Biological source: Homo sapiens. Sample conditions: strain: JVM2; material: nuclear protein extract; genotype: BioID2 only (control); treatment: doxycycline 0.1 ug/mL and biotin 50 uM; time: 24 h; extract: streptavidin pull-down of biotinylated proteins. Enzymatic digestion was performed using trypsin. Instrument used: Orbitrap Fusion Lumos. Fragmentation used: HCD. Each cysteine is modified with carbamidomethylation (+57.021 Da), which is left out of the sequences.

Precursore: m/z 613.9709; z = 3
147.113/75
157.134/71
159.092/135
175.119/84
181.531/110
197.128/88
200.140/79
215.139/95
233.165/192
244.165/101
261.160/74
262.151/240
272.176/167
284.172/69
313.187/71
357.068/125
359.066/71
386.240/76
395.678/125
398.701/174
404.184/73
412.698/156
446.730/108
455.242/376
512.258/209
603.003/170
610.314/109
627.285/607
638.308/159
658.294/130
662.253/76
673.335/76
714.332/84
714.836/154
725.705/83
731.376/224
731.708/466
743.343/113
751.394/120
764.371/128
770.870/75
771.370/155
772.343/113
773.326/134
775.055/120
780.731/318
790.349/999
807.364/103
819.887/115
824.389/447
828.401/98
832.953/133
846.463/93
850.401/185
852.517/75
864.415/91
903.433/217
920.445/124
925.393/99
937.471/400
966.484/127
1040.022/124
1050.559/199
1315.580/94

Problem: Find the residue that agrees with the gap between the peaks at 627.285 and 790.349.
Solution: The separation is 163.064, consistent with tyrosine (Y) at residue mass 163.063.

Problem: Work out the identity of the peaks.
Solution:
* 147.113 = y1
* 159.092 = W immonium
* 272.176 = a2
* 284.172 = y2
* 395.678 = y7++
* 404.184 = b6-NH3++
* 412.698 = b6++
* 512.258 = y5
* 627.285 = y6
* 714.332 = y12++
* 770.870 = y13++
* 773.326 = y7-NH3
* 790.349 = y7
* 807.364 = b6-NH3
* 824.389 = b6
* 903.433 = y8
* 920.445 = b7-NH3
* 937.471 = b7
* 1050.559 = b8

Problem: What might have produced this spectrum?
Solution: WILHNCIIYN[Deamidated]GGNHK, probability 98%

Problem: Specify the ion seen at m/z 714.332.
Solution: The peak at m/z 714.332 belongs to y12++, i.e. the last 12 residues (HNCIIYNGGNHK), charge 2+.

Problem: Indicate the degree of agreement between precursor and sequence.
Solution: Taking 613.9702 as the calculated m/z, the error equals +1.2 ppm.